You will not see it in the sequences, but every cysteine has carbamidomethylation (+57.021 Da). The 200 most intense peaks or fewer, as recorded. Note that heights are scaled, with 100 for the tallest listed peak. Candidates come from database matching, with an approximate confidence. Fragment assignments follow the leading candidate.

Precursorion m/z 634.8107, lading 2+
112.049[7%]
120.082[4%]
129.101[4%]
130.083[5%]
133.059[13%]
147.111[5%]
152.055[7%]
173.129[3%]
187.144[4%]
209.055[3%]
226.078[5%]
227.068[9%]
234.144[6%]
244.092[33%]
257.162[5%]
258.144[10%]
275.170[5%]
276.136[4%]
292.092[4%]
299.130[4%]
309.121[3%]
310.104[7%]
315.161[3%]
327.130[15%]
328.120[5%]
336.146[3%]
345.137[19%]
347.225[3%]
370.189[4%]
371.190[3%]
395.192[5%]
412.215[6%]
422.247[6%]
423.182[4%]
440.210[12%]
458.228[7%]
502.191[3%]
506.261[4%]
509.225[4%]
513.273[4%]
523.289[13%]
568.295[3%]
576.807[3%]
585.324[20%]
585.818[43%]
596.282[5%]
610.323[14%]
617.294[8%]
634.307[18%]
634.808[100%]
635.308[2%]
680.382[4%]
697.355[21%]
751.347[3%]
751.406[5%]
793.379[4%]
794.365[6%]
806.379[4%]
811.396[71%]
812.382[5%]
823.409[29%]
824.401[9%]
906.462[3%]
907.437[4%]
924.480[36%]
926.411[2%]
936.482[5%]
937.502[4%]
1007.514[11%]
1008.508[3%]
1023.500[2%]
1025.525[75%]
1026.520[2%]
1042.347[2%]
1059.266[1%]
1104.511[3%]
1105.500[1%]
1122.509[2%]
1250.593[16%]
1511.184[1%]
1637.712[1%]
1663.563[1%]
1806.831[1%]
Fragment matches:
m/z 147.111: y1 +K
m/z 275.170: y2 +Q
m/z 422.247: y3 +F
m/z 523.289: y4 +T
m/z 610.323: y5 +S
m/z 697.355: y6 +S
m/z 811.396: y7 +N
m/z 924.480: y8 +L
m/z 1025.525: y9 +T
m/z 513.273: y9^2
m/z 244.092: b2 +DQ
m/z 345.137: b3 +T
m/z 458.228: b4 +L
m/z 1122.509: b10
m/z 129.101: y1-H2O
m/z 257.162: y2-H2O
m/z 258.144: y2-NH3
m/z 506.261: y4-NH3
m/z 793.379: y7-H2O
m/z 794.365: y7-NH3
m/z 906.462: y8-H2O
m/z 907.437: y8-NH3
m/z 1007.514: y9-H2O
m/z 568.295: y10-H2O^2
m/z 226.078: b2-H2O
m/z 227.068: b2-NH3
m/z 327.130: b3-H2O
m/z 328.120: b3-NH3
m/z 440.210: b4-H2O
m/z 1104.511: b10-H2O
m/z 1105.500: b10-NH3
m/z 634.808: precursor^2
m/z 276.136: FQ internal
m/z 120.082: Imm-F
m/z 635.308: precursor^2 M+1
m/z 1026.520: y9 M+1
Likeliest peptide: DQTLNSSTFQK
Confidence: very strong, 99%
Modified residues: none | Formula: C53H85N15O21 | Precursor error: +1.9 ppm | Explained intensity: 64% | Backbone bonds with an ion: 9 of 10 | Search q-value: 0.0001

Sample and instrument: The sample material stems from Arabidopsis thaliana. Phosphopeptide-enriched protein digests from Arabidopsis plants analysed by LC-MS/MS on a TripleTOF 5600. Digestion was done with trypsin. Analysis was carried out on TripleTOF 5600.